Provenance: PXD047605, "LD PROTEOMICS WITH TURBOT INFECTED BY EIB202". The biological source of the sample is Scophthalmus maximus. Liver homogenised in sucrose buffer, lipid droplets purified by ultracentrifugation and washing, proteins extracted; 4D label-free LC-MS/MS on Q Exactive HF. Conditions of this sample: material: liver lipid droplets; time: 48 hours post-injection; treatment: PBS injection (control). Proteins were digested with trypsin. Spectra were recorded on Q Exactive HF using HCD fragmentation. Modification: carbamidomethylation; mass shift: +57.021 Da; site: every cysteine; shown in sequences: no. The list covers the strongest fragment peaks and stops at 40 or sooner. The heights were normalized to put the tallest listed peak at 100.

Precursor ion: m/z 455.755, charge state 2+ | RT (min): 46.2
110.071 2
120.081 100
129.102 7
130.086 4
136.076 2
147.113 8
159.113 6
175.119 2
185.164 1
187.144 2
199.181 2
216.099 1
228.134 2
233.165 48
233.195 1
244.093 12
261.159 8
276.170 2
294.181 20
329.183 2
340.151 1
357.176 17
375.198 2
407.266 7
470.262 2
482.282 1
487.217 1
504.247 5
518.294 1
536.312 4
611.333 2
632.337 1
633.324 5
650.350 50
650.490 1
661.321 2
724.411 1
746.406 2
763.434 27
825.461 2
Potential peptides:
1. FLNEIFK (prob. 99%)
Elemental formula: C45H67N9O11
Calculated monoisotopic mass: 909.4960 Da
Bond coverage: 6 of 6
Measured neutral mass: 909.495 Da
Labelled peaks: immonium F at 120.081, y1-H2O at 129.102, y1-NH3 at 130.086, y1 at 147.113, int NE-CO at 216.099, int LN at 228.134, a2 at 233.165, int NE at 244.093, b2 at 261.159, y2-H2O at 276.170, y2 at 294.181, int LNE at 357.176, b3 at 375.198, y3 at 407.266, int LNEI at 470.262, b4-NH3 at 487.217, b4 at 504.247, y4-H2O at 518.294, y4 at 536.312, y5-H2O at 632.337, y5-NH3 at 633.324, y5 at 650.350, y6-NH3 at 746.406, y6 at 763.434